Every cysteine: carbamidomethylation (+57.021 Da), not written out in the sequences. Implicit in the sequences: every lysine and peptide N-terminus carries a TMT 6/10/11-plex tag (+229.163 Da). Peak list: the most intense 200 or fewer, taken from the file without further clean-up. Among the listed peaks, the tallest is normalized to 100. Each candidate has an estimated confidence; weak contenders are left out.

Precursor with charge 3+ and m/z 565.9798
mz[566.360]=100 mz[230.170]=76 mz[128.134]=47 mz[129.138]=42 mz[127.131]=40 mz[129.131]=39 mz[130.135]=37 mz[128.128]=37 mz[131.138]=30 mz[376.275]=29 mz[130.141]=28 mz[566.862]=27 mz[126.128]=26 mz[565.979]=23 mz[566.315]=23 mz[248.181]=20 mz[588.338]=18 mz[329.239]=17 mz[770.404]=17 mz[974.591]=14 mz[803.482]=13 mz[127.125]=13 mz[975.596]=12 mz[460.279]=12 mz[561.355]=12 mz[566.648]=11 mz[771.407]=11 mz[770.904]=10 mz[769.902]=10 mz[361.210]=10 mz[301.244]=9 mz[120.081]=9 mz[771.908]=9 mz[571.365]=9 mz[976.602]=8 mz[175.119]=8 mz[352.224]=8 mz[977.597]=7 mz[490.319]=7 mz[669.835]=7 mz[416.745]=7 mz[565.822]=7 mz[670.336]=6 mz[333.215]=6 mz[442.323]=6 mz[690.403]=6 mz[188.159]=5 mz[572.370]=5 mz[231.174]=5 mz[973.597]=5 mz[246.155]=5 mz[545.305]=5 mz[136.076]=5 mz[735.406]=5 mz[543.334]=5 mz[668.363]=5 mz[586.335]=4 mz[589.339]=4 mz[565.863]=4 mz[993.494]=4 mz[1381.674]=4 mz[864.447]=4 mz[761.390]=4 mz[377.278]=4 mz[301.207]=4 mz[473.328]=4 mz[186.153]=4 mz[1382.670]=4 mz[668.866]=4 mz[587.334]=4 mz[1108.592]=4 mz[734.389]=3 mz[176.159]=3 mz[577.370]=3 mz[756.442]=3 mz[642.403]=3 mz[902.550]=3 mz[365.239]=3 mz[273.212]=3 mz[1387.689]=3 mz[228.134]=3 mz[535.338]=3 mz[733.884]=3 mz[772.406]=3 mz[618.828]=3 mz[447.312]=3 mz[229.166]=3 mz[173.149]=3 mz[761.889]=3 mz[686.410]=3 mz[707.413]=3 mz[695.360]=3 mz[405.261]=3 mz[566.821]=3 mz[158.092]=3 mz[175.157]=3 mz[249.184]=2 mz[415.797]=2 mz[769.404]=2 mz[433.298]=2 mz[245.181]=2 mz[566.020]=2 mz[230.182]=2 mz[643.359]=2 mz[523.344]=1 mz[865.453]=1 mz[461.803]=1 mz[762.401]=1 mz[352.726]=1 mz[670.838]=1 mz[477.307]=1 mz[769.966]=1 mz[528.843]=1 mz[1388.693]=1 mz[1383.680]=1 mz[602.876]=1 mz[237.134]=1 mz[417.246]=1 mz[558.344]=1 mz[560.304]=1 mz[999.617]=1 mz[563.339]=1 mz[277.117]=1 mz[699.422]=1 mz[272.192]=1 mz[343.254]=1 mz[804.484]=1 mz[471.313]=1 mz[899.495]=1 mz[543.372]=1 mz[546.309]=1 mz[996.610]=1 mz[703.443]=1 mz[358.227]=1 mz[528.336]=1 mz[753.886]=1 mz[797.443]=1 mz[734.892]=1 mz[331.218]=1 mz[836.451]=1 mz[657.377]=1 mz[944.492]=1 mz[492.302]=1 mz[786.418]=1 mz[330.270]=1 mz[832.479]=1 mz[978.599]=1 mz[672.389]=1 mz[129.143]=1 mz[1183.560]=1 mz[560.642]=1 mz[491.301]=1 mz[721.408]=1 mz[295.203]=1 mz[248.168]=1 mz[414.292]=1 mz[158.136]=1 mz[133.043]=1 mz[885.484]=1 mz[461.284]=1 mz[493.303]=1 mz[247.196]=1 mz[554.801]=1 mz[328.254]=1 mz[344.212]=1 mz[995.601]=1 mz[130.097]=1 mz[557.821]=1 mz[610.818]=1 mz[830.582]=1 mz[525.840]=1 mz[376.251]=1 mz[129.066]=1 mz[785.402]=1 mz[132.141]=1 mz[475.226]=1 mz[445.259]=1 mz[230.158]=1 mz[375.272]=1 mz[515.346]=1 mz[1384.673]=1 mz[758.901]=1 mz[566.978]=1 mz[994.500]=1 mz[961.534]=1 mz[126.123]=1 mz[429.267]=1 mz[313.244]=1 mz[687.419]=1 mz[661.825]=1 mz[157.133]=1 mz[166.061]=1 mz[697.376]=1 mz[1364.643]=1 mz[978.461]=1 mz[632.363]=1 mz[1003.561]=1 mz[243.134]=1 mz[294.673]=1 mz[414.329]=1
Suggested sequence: MVQFEENGRK
Reliability: secure, 99%
Molecular formula: C68[13C]8H124N18[15N]2O21S; Bonds covered: 8 of 9; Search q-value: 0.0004; Measured neutral mass: 1694.918 Da; Stretches of unproven order: G8-R9
Marked peaks: cleaved tag = 230.170; reporter = 128.134; reporter = 129.138; reporter = 127.131; reporter = 129.131; reporter = 130.135; reporter = 128.128; reporter = 131.138; y1 = 376.275; reporter = 130.141; reporter = 126.128; precursor(3+) = 565.979; precursor(3+) M+1 = 566.315; b3 = 588.338; reporter = 127.125; b2 = 460.279; precursor(3+) M+2 = 566.648; b1 = 361.210; imm(F) = 120.081; y4(2+) = 352.224; y5(2+) = 416.745; a1 = 333.215; cleaved tag M+1 = 231.174; b4 = 735.406; y9(2+) = 668.363; b3 M+1 = 589.339; b6 = 993.494; b5 = 864.447; y1 M+1 = 377.278; y9(2+) M+1 = 668.866; y7 = 1108.592; y8(2+) = 618.828; y4-17 = 686.410; a4 = 707.413; b5 M+1 = 865.453; y4(2+) M+1 = 352.726; y5(2+) M+1 = 417.246; precursor-17(3+) = 560.304; y4 = 703.443; a5 = 836.451; y6-17 = 944.492; y5 = 832.479; reporter = 129.143; precursor-17(3+) M+1 = 560.642; y3(2+) = 295.203; b2 M+1 = 461.284; y7(2+) = 554.801; reporter M+1 = 132.141; y2-17 = 515.346; precursor(3+) M+3 = 566.978; b6 M+1 = 994.500; y6 = 961.534; reporter = 126.123

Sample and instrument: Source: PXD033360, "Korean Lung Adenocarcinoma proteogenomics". The specimen is from Homo sapiens. Proteins were digested with trypsin. Instrument used: Q Exactive. Fragmentation used: HCD.